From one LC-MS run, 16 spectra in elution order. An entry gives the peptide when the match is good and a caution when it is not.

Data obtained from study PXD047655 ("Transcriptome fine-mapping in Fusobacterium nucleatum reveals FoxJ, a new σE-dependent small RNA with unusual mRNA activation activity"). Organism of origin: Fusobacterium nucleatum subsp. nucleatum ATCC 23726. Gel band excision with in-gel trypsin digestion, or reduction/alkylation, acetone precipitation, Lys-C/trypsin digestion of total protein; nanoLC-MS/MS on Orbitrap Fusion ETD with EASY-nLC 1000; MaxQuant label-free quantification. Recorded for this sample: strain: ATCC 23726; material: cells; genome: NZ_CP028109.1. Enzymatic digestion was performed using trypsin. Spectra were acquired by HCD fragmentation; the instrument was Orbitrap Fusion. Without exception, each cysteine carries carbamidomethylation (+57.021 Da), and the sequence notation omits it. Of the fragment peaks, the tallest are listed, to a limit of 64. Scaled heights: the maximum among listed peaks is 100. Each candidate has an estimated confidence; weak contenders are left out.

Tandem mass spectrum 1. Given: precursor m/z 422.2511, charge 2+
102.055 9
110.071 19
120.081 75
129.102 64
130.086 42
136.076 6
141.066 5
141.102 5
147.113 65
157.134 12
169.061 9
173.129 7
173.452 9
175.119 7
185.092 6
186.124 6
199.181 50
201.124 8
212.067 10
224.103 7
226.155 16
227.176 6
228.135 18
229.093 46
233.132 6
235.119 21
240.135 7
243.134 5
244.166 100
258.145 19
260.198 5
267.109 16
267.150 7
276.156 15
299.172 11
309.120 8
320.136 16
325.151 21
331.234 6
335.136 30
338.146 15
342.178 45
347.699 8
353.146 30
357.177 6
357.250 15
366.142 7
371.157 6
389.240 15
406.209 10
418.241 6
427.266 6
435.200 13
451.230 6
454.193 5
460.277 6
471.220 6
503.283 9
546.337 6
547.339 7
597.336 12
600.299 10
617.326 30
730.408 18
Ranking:
#1 IINNLEK (about even, 45%)
#2 ILNNIEK (about even, 45%)
Assigned peaks (top candidate):
147.11 y1
129.10 y1-18
199.18 a2
342.18 int(INN)
130.09 y1-17
617.33 y5
258.15 y2-18
730.41 y6
276.16 y2
389.24 y3
600.30 y5-17
503.28 y4
102.06 immonium E
471.22 int(NNLE)
357.18 int(NLE)
227.18 b2

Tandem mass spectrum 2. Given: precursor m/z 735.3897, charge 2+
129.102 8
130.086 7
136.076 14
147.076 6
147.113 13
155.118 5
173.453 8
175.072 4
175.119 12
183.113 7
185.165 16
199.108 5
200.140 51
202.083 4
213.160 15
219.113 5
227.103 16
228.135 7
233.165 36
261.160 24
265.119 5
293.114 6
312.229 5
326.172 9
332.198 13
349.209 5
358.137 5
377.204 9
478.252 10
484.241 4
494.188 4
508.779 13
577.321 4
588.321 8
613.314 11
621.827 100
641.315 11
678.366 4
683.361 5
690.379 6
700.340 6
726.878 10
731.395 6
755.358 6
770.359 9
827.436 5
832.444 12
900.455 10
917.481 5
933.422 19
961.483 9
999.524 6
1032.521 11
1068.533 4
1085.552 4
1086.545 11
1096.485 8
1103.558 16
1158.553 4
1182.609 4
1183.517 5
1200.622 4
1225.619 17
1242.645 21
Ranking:
#1 NIPEVTVEQRER (highly likely, 95%)
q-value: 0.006
Protein's organism: Fusobacterium nucleatum
Assigned peaks:
621.83 y10^2
200.14 a2
1242.65 y10
1225.62 y10-17
508.78 y8^2
175.12 y1
613.31 y10-17^2
726.88 p-17^2
900.46 y7-17
326.17 int(PEV)
588.32 y4
228.14 b2
999.52 y8-17
700.34 y5-17
917.48 y7
678.37 y11^2
Probable second peptide in the scan: SSNSYYEYTTEK/2 at m/z 736.32, with y1 147.11, b2 175.07, y3 377.20, y4 478.25, y5 641.32, y6 770.36, y7 933.42, y8 1096.49, y9 1183.52

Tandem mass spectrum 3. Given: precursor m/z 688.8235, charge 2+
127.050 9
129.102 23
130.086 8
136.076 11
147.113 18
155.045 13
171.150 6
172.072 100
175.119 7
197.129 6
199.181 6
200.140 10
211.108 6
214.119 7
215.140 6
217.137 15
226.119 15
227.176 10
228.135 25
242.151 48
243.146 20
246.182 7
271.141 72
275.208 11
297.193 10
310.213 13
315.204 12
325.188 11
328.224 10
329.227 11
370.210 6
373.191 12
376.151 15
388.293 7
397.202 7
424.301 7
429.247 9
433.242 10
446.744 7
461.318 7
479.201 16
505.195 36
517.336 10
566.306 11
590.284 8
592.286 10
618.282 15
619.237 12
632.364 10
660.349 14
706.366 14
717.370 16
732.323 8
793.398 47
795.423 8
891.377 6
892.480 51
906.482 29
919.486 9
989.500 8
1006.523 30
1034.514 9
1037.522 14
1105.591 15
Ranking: unidentified
Several fragments fit a peptide of similar m/z: GNVVNPYDEIKK/2 at m/z 688.36, with y1 147.11, b2 172.07, b3 271.14, y2 275.21, b4 370.21, y3 388.29, y4 517.34, y5 632.36, y6 795.42, y7 892.48, y8 1006.52, y9 1105.59

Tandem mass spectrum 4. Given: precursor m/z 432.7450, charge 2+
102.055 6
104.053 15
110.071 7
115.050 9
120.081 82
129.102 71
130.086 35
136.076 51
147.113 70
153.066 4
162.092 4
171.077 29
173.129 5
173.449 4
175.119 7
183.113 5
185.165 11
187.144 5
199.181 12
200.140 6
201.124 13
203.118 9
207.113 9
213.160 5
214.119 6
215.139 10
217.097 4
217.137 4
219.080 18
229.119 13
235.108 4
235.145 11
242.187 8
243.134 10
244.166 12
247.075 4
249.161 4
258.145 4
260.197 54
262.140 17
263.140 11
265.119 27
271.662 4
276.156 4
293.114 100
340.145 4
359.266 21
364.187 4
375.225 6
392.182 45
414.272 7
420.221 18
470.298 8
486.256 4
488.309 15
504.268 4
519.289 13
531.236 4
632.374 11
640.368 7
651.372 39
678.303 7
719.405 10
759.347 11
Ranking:
#1 GGVYEVLK (highly likely, 95%)
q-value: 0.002
Protein's organism: Fusobacterium nucleatum
Assigned peaks:
129.10 y1-18
147.11 y1
260.20 y2
136.08 immonium Y
392.18 int(VYE)
651.37 y5
130.09 y1-17
359.27 y3
488.31 y4
115.05 b2
242.19 y2-18
470.30 y4-18
214.12 b3
102.06 immonium E

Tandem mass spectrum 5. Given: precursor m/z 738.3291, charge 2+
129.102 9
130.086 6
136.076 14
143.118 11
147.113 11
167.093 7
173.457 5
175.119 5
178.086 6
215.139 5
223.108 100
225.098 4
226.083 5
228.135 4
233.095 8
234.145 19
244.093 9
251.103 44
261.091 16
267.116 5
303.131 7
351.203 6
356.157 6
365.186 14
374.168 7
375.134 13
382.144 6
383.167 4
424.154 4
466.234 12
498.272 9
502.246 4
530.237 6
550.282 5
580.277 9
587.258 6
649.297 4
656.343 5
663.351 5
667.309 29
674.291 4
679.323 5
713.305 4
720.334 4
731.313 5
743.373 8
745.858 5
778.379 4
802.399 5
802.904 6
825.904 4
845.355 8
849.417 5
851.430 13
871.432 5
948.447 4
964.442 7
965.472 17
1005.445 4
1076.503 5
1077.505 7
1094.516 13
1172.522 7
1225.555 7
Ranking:
#1 SYMENLASNTMSK (almost certain, 99%)
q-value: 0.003
Protein's organism: Fusobacterium nucleatum
Assigned peaks:
223.11 a2
251.10 b2
667.31 y6
234.15 y2
965.47 y9
261.09 int(ME)
136.08 immonium Y
365.19 y3
851.43 y8
375.13 int(MEN)
1094.52 y10
466.23 y4
147.11 y1
580.28 y5
244.09 int(EN)
129.10 y1-18
233.10 b2-18
374.17 int(ASNT)
1225.56 y11
303.13 int(SNT)
382.14 b3
130.09 y1-17
226.08 int(EN-18)
1076.50 y10-18
948.45 y9-17
720.33 y7-18
228.14 int(NL)
424.15 int(YME)
649.30 y6-18

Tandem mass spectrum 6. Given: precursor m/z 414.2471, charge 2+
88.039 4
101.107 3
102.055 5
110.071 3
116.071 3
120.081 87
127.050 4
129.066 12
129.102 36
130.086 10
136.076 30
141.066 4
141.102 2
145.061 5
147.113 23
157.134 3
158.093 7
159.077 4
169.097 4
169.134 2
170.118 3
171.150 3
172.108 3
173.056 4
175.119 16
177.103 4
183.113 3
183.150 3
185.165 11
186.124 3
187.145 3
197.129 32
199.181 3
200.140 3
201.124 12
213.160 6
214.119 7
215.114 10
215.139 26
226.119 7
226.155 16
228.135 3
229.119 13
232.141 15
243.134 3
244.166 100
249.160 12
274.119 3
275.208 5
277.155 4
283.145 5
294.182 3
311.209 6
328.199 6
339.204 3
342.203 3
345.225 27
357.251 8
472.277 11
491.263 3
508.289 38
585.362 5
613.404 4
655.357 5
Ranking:
#1 EIIDIPK (highly likely, 85%)
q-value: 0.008
Protein's organism: Fusobacterium nucleatum
Assigned peaks:
244.17 y2
129.10 y1-18
215.14 a2
147.11 y1
226.16 y2-18
472.28 y4
130.09 y1-17
357.25 y3
102.06 a1
585.36 y5
88.04 immonium D
243.13 b2
101.11 immonium K
342.20 int(IID)

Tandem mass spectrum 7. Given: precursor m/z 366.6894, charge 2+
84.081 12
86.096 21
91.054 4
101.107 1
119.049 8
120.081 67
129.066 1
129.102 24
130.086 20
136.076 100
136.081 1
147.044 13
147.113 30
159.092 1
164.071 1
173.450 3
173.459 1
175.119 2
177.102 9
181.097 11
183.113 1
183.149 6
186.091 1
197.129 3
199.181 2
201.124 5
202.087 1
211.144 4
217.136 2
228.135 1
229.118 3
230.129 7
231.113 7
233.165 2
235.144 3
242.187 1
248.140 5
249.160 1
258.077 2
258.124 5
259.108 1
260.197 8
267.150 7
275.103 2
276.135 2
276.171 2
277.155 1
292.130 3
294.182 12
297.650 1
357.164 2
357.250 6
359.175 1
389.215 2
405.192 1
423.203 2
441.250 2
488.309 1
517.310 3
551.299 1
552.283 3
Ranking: unknown

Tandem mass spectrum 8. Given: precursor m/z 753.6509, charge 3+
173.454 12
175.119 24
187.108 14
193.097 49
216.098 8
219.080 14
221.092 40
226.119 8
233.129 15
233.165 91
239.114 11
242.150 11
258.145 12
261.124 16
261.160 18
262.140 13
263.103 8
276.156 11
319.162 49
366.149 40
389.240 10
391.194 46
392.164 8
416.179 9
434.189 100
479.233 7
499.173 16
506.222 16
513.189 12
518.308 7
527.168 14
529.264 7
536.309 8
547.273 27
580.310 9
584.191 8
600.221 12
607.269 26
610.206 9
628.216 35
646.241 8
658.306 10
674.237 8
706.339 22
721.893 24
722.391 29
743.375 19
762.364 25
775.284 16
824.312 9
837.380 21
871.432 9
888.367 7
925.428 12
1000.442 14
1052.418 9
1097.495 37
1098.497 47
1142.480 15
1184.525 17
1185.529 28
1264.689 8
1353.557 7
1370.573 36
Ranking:
#1 IFDGGCHTPM[Oxidation]GCYSQVNGDK (less likely, 35%)
Assigned peaks:
233.17 a2
319.16 y3
261.16 b2
262.14 y2
416.18 y4-17
888.37 b8
1353.56 y12-18
Probable second peptide in the scan: GYVSPYMVTDSER/2 at m/z 752.34, with y1 175.12, b2 221.09, y3 391.19, y4 506.22, y5 607.27, y6 706.34, y7 837.38, y8 1000.44, y9 1097.50, y10 1184.53

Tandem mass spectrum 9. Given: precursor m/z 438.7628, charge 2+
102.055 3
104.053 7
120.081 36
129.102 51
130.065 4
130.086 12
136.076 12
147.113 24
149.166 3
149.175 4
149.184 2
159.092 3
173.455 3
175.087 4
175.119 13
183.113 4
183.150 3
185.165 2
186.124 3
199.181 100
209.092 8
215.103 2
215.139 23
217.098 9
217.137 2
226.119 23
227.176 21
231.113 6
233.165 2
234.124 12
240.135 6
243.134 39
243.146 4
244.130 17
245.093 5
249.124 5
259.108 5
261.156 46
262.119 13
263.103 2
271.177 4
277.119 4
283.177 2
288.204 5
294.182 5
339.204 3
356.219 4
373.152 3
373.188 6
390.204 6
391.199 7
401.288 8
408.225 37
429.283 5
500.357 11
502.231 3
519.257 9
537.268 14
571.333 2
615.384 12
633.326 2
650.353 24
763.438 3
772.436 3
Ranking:
#1 LILEFNK (highly likely, 95%)
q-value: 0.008
Protein's organism: Fusobacterium nucleatum
Assigned peaks:
199.18 a2
129.10 y1-18
261.16 y2
243.13 int(LE)
408.23 y3
120.08 immonium F
147.11 y1
650.35 y5
215.14 int(LE-28)
227.18 b2
244.13 y2-17
537.27 y4
262.12 int(FN)
234.12 int(FN-28)
130.09 y1-17
519.26 y4-18
391.20 y3-17
390.20 int(LEF)
249.12 int(EF-28)
259.11 int(EF-18)
356.22 int(ILE)
277.12 int(EF)
243.15 y2-18
763.44 y6
102.06 immonium E
633.33 y5-17

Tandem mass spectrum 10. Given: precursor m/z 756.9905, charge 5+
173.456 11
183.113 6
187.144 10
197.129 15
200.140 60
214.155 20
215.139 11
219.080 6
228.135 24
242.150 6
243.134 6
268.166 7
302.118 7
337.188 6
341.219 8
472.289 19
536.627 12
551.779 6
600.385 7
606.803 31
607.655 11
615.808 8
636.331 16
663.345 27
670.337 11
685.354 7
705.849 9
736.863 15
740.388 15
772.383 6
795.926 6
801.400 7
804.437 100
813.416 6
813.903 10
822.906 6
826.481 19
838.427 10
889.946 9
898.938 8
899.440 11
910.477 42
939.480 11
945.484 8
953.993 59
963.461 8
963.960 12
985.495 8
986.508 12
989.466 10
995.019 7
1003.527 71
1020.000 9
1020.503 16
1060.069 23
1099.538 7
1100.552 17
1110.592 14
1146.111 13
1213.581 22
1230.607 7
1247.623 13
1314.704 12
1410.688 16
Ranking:
#1 QLGMTRPAFGGNLM[Oxidation]ATIVSPDHRPQMATVRPGVMK (highly likely, 90%)
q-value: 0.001
Protein's organism: Fusobacterium nucleatum
Assigned peaks:
804.44 y14^2
1003.53 y18^2
953.99 y17^2
910.48 y16^2
606.80 b12-18^2
663.35 b13-18^2
1060.07 y19^2
1213.58 b12-17
214.16 a2
636.33 y17^3
197.13 int(TI-18)
736.86 b14-18^2
1110.59 y20^2
1146.11 y21^2
536.63 y14^3
1314.70 y12
670.34 b6-17
215.14 int(TI)
838.43 b8-17
187.14 int(TI-28)
615.81 b12^2
985.50 b9-17
945.48 y17-17^2
995.02 y18-17^2
1099.54 b11-17
1230.61 b12
772.38 b15-18^2
822.91 b16-18^2
795.93 y14-17^2
219.08 int(M[Oxidation]A)
242.15 b2
813.42 y22^3
Probable second peptide in the scan: NIIEGDTIYFNCPEKPVTR/3 at m/z 756.04, with b2 228.14, b3 341.22, y4 472.29, y5 600.39, y7 826.48, y8 986.51, y9 1100.55, y10 1247.62, y11 1410.69

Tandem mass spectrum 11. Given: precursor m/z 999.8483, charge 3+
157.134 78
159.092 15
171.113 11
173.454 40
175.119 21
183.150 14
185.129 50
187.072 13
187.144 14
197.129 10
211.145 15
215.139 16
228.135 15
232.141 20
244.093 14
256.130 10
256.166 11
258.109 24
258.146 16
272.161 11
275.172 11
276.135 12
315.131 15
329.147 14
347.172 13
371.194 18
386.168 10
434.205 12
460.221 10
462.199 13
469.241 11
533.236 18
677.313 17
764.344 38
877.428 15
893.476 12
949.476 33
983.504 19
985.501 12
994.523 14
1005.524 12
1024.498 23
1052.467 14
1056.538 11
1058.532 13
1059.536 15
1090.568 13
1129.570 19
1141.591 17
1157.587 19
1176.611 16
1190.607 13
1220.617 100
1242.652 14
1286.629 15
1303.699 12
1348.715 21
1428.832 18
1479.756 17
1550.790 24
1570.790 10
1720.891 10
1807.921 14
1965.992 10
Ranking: no reliable match

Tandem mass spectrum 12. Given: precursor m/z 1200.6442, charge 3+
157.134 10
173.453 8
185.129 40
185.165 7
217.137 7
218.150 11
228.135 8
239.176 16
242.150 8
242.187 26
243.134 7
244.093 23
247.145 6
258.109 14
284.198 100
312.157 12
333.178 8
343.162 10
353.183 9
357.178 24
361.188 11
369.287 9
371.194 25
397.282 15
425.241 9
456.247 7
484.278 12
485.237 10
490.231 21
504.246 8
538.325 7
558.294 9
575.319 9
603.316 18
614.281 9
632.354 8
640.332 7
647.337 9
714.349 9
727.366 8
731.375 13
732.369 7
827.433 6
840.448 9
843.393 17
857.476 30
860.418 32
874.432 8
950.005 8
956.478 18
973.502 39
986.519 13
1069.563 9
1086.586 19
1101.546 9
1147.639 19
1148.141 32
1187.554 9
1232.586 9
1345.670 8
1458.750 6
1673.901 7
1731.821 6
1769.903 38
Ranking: no peptide assigned

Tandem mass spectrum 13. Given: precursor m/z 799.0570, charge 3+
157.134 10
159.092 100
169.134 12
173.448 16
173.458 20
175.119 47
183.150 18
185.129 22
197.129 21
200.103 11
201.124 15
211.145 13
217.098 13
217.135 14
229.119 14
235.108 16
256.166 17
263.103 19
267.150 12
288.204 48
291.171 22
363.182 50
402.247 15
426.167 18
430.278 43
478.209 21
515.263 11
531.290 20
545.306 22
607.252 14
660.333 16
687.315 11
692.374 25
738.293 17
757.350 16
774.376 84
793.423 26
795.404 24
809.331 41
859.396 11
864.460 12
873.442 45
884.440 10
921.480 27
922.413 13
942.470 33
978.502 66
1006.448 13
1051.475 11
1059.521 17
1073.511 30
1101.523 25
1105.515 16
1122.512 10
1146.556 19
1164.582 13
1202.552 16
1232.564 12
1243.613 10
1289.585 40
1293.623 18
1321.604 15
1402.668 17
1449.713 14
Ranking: not identified
Several fragments fit a peptide of similar m/z: LDSVGYHSLEMWGGATFDAALR/3 at m/z 799.38, with y1 175.12, b2 229.12, y2 288.20, y4 430.28, y5 545.31, y6 692.37, y7 793.42, b8 859.40, y8 864.46, y9 921.48, y10 978.50, b10 1101.52, y11 1164.58, b11 1232.56

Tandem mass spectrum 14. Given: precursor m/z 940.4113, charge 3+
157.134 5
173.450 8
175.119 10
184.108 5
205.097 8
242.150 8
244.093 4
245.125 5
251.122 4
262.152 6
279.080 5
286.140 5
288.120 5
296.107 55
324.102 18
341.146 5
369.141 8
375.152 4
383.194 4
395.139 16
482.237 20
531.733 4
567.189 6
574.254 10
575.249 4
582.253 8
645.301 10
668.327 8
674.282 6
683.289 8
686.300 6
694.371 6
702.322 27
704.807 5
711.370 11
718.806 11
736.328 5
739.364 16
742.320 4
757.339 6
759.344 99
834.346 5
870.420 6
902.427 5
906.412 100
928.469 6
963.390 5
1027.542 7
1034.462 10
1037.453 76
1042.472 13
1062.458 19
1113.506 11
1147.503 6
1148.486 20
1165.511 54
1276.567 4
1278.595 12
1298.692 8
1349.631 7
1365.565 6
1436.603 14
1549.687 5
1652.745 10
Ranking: no reliable match

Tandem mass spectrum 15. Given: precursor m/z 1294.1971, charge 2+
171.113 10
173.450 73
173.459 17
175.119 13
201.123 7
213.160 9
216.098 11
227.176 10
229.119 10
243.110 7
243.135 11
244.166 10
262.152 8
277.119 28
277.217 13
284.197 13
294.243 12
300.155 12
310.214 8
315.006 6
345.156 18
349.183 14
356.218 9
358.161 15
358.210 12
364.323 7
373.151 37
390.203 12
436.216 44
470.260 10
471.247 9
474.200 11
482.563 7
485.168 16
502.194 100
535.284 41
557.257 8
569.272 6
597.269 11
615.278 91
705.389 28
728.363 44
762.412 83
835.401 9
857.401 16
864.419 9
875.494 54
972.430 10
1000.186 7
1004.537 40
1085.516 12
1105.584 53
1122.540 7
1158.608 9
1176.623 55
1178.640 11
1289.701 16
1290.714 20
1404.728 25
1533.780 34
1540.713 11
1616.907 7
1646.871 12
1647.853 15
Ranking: none found

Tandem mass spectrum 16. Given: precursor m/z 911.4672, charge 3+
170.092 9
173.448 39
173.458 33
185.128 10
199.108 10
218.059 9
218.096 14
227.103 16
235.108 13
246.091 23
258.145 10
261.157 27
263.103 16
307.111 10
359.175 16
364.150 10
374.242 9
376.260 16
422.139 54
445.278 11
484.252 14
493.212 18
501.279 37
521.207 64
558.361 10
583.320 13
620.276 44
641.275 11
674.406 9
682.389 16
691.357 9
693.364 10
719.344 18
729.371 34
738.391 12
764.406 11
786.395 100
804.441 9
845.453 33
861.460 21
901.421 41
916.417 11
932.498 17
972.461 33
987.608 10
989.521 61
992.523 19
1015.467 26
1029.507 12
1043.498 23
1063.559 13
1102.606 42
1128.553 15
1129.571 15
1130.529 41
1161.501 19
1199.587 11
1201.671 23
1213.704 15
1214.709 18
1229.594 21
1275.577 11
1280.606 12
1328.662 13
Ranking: not identified